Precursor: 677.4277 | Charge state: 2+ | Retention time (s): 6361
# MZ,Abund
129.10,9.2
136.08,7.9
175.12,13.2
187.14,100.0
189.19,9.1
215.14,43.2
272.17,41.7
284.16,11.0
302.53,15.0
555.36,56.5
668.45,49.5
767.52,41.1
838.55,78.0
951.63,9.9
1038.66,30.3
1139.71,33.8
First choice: TLTSLAVLGLLPR
Confidence in the match: secure
PTMs: none
Formula: C62H112N16O17
Theoretical neutral mass: 1352.8391 Da
Explained intensity: 91%
Bonds covered: 9 of 12
Fragment annotation:
ion	m/z
y1	175.12
a2	187.14
b2	215.14
y2	272.17
y5	555.36
y6	668.45
y7	767.52
y8	838.55
y9	951.63
y10	1038.66
y11	1139.71

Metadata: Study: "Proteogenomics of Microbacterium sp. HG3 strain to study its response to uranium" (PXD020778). Organism of origin: Microbacterium sp. Experimental condition: strain: HG3. The protease here was trypsin. The instrument in this experiment was Q Exactive HF.